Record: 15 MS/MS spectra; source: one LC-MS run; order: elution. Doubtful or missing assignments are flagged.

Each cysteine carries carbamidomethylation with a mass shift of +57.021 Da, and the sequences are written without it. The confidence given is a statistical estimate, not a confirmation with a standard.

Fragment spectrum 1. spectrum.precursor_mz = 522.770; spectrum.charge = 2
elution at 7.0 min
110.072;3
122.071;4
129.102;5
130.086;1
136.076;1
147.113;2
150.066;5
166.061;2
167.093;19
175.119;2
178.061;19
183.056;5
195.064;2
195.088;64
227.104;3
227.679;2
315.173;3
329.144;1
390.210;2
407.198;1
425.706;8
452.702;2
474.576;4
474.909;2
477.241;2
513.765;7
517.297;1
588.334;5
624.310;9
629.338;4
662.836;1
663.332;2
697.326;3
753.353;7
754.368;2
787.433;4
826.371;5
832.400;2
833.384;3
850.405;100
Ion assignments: 129.102 = y1-H2O; 130.086 = y1-NH3; 147.113 = y1; 329.144 = b3; 513.765 = prec-H2O++; 517.297 = y4; 588.334 = y5; 787.433 = y7
Potential peptides:
- QEAQAELQK	0.90
Theoretical neutral mass: 1043.5247 Da
Bonds covered: 5 of 8
Looks chimeric with: GHPEFSTNR (2+, m/z 522.75): 175.119 = y1; 195.088 = b2; 390.210 = y3; 477.241 = y4; 624.310 = y5; 753.353 = y6; 850.405 = y7

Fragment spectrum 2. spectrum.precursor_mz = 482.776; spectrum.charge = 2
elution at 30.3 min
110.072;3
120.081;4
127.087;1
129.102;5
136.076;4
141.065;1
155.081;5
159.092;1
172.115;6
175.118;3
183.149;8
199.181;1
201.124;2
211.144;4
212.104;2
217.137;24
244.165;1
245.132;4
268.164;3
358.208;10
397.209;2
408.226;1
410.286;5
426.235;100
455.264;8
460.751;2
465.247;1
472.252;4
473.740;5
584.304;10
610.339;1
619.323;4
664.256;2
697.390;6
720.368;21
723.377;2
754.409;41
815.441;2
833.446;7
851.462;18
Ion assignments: 127.087 = internal PG-CO; 129.102 = y1-H2O; 155.081 = internal PG; 183.149 = a2; 211.144 = b2; 212.104 = internal GPG; 244.165 = y2; 268.164 = b3; 397.209 = internal PGLE; 426.235 = y9++; 455.264 = y5; 584.304 = y6; 697.390 = y7; 754.409 = y8; 833.446 = y9-H2O; 851.462 = y9
Potential peptides:
- LPGLEGPGPK	0.99
Theoretical neutral mass: 963.5389 Da
Bonds covered: 6 of 9

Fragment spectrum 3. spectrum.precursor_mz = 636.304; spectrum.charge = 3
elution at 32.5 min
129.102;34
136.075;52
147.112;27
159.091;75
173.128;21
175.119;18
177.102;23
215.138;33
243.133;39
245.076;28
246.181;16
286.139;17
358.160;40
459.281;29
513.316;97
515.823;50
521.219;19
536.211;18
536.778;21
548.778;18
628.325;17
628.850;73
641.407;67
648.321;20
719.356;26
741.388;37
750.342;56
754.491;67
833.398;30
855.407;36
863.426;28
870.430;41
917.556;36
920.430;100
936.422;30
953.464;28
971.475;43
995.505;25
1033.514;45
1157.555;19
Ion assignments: 129.102 = y1-H2O; 147.112 = y1; 159.091 = imm(W); 536.211 = y4; 741.388 = b7; 750.342 = y6; 870.430 = b8; 936.422 = y7; 953.464 = b9-H2O; 971.475 = b9; 1157.555 = b10
Potential peptides:
- RLASPSEETWITCDNK	0.90
Theoretical neutral mass: 1905.8891 Da
Bonds covered: 6 of 15

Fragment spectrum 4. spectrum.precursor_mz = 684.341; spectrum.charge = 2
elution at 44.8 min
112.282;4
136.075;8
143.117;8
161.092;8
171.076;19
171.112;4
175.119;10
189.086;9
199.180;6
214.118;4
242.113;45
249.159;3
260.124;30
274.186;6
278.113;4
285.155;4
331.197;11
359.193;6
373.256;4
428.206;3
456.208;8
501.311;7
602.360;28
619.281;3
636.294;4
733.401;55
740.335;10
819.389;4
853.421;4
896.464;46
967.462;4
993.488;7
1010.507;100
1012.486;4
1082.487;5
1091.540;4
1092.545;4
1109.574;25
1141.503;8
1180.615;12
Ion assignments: 136.075 = imm(Y); 249.159 = a2; 359.193 = y6++; 619.281 = y11-NH3++; 1091.540 = y10; 1092.545 = y10 iso1
Potential peptides:
- IYSESAPSWLSK	0.60
- M(+15.99)KCTAREWLR as its M+1 isotope	0.10

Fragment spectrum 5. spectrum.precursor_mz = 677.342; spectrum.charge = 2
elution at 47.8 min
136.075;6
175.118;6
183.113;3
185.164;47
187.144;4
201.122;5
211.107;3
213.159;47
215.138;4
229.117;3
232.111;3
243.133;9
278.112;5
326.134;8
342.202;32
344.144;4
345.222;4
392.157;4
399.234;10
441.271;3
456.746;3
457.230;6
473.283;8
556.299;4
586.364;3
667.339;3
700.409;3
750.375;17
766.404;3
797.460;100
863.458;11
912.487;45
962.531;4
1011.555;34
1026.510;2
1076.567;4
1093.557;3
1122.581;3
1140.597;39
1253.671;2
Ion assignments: 136.075 = imm(Y); 175.118 = y1; 278.112 = b2; 392.157 = b3; 750.375 = y6; 863.458 = y7; 962.531 = y8; 1076.567 = y9
Potential peptides:
- YNNVLPYDISR	0.90
Theoretical neutral mass: 1352.6725 Da
Bonds covered: 5 of 10

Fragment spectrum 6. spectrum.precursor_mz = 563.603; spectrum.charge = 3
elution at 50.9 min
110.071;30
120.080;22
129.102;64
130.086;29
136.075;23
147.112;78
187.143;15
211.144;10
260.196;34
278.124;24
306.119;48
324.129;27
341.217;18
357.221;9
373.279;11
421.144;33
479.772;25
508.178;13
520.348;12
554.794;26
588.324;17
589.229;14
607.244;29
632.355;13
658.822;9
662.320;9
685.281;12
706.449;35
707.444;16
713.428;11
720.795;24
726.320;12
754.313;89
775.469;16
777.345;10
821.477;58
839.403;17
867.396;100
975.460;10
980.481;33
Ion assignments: 129.102 = a2; 588.324 = y5; 658.822 = y12++; 975.460 = y9
Potential peptides:
- GVSEPLMENGSGAWVR	0.60

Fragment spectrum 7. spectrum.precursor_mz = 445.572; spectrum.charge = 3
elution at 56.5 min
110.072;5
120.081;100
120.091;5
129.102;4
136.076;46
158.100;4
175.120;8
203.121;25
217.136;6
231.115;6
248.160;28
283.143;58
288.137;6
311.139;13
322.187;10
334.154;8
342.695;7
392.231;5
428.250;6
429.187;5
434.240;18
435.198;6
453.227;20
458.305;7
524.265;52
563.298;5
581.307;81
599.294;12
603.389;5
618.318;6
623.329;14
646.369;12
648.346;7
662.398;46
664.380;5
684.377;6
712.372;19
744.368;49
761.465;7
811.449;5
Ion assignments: 110.072 = imm(H); 120.081 = imm(F); 136.076 = imm(Y); 175.120 = y1; 322.187 = y2; 429.187 = b3; 453.227 = y3; 524.265 = y4; 599.294 = b5; 623.329 = y5; 684.377 = a6; 712.372 = b6; 811.449 = b7
Potential peptides:
- YQHIGLVAMFR	0.99
Theoretical neutral mass: 1333.6965 Da
Bonds covered: 7 of 10

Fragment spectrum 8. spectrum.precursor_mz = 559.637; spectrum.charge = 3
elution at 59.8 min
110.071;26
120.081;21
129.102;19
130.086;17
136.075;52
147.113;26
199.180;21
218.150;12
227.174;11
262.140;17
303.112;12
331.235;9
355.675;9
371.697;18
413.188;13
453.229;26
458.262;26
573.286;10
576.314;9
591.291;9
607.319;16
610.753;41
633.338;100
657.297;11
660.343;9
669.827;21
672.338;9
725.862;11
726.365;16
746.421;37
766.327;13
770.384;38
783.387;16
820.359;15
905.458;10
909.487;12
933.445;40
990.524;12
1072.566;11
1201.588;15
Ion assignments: 129.102 = y1-H2O; 130.086 = y1-NH3; 147.113 = y1; 199.180 = a2; 227.174 = b2; 660.343 = y11++; 725.862 = y12++; 726.365 = y12++ iso1; 990.524 = y8; 1072.566 = y9-NH3
Potential peptides:
- LLMTEVAWTKDELK	0.90
Theoretical neutral mass: 1675.8855 Da
Bonds covered: 4 of 13
Looks chimeric with: INIHEYYLGNMLAK (3+, m/z 560.29): 218.150 = y2; 331.235 = y3; 576.314 = y5; 607.319 = b5; 633.338 = y6; 746.421 = y7; 770.384 = b6; 909.487 = y8; 933.445 = b7; 1201.588 = y10

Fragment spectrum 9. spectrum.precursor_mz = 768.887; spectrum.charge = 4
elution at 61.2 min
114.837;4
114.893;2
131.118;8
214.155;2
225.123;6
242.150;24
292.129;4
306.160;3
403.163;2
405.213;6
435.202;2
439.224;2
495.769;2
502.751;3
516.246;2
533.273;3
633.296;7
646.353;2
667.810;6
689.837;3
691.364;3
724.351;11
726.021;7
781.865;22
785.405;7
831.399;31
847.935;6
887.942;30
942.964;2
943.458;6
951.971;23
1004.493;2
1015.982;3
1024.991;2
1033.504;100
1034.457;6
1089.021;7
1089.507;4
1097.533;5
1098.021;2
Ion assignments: 439.224 = b7++; 495.769 = b8++; 533.273 = y14+++; 633.296 = b10++; 689.837 = b11++; 691.364 = b6; 785.405 = y6; 847.935 = y15++
Potential peptides:
- NRPSHVWLCDLPAASLNDQLPQHTFR	0.90
Theoretical neutral mass: 3071.5148 Da
Bonds covered: 7 of 25

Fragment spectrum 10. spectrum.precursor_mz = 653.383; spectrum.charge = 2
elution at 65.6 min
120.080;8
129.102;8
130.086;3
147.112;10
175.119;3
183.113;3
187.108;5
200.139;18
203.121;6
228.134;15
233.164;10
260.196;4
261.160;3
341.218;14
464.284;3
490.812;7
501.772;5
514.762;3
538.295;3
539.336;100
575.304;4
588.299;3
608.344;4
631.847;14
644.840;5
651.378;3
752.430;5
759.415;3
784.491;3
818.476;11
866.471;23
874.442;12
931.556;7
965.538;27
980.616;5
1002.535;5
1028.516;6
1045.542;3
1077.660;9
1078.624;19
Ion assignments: 175.119 = y1; 200.139 = a2; 228.134 = b2; 341.218 = b3; 538.295 = y4; 651.378 = y5; 752.430 = y6; 866.471 = y7; 965.538 = y8; 1078.624 = y9
Potential peptides:
- NLLVNTLYTVR	0.99
Theoretical neutral mass: 1304.7452 Da
Bonds covered: 7 of 10

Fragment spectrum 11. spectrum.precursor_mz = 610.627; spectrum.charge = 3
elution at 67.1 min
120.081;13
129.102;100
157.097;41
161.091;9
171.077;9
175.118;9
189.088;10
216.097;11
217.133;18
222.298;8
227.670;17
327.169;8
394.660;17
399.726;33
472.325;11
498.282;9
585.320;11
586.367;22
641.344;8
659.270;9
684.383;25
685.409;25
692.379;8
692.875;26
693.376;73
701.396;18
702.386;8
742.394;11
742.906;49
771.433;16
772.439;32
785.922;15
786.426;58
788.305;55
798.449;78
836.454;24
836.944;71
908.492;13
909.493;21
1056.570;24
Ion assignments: 120.081 = imm(F); 175.118 = y1; 399.726 = y7++; 586.367 = y5; 641.344 = y11-H2O++; 659.270 = b5; 701.396 = y6; 788.305 = b6; 798.449 = y7
Potential peptides:
- CPLCQEPFPDGLQLR	0.90
Theoretical neutral mass: 1828.8600 Da
Bonds covered: 6 of 14

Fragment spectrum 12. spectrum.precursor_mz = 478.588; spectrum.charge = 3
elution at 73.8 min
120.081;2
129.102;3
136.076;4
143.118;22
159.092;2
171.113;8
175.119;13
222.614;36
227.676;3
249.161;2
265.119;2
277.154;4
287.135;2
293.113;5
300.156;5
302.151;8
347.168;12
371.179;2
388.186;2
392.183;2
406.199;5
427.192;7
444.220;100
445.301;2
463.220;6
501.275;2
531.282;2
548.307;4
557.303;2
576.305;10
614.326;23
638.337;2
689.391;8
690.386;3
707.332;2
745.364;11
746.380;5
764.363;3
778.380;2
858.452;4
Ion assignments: 136.076 = imm(Y); 143.118 = a2; 171.113 = b2; 175.119 = y1; 222.614 = y4++; 249.161 = internal YL-CO; 265.119 = internal EY-CO; 277.154 = internal YL; 293.113 = internal EY; 300.156 = b3; 302.151 = internal LMG; 347.168 = y3; 388.186 = internal EYL-H2O; 392.183 = internal VEY; 406.199 = internal EYL; 427.192 = y4-NH3; 444.220 = y4; 463.220 = b4; 548.307 = a5; 557.303 = y5; 576.305 = b5; 614.326 = y6; 689.391 = b6; 745.364 = y7; 858.452 = y8
Potential peptides:
- AVEYLLMGIPGDR	0.99
Theoretical neutral mass: 1432.7384 Da
Bonds covered: 10 of 12

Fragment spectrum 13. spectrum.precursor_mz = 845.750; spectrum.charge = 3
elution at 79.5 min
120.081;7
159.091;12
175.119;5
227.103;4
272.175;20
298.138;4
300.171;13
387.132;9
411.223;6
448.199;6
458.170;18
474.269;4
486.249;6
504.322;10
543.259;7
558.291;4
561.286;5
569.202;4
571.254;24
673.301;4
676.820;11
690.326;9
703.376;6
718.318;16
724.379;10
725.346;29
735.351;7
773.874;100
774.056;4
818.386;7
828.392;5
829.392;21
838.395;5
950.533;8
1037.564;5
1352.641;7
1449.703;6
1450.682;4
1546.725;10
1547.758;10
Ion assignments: 120.081 = imm(F); 159.091 = imm(W); 175.119 = y1; 227.103 = internal EP; 272.175 = a2; 300.171 = b2; 448.199 = internal WFN; 474.269 = y4; 486.249 = b3; 676.820 = y11++; 725.346 = y12++; 773.874 = y13++; 829.392 = y14-H2O++; 838.395 = y14++; 1352.641 = y11; 1449.703 = y12; 1546.725 = y13
Potential peptides:
- WIWFNLEPPPNCQHLEALDR	0.90
Theoretical neutral mass: 2534.2165 Da
Bonds covered: 8 of 19

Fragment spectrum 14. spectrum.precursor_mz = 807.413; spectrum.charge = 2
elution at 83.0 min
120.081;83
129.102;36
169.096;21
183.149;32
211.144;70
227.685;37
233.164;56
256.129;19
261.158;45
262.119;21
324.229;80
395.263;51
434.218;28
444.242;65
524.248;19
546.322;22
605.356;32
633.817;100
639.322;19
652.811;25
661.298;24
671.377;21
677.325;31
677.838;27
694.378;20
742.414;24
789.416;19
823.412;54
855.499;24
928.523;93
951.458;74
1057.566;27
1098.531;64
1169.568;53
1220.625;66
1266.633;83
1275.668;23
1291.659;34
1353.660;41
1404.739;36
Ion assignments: 120.081 = imm(F); 169.096 = internal PA; 233.164 = a2; 256.129 = internal SPA; 261.158 = b2; 434.218 = y4; 633.817 = y11++; 677.325 = y12++; 694.378 = y6; 823.412 = y7; 951.458 = y8; 1098.531 = y9; 1169.568 = y10; 1266.633 = y11; 1291.659 = b12-NH3; 1353.660 = y12
Potential peptides:
- FLSPAFQEFLAGMR	0.99
Theoretical neutral mass: 1612.8072 Da
Bonds covered: 8 of 13

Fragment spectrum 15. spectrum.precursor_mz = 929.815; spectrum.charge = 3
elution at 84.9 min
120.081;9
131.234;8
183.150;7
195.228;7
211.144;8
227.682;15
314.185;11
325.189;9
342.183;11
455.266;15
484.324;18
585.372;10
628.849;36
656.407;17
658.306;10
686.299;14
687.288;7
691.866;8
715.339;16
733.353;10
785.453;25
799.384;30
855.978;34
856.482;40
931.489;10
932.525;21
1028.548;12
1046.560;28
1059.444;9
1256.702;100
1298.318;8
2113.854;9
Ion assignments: 120.081 = imm(F); 183.150 = internal LP-CO; 211.144 = internal LP; 325.189 = internal PLN; 342.183 = internal PPF; 455.266 = internal PPFI; 484.324 = y4; 585.372 = y5; 628.849 = y11++; 656.407 = y6; 686.299 = internal PSCPPF; 715.339 = b7-H2O; 733.353 = b7; 785.453 = y7; 855.978 = y15++; 856.482 = y15++ iso1; 932.525 = y8; 1028.548 = y9-H2O; 1046.560 = y9; 1059.444 = b10-H2O; 1256.702 = y11
Potential peptides:
- SATLCSLPSCPPFIPLNFEATPIVR	0.90
Theoretical neutral mass: 2786.4135 Da
Bonds covered: 9 of 24

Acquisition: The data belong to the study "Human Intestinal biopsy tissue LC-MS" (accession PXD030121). The sample is from Homo sapiens. Recorded for this sample: material: colon biopsy tissue; clinical group: severe ulcerative colitis; treatment: none (no infliximab history). The digest was prepared with trypsin. Acquired on Orbitrap Exploris 480 with HCD.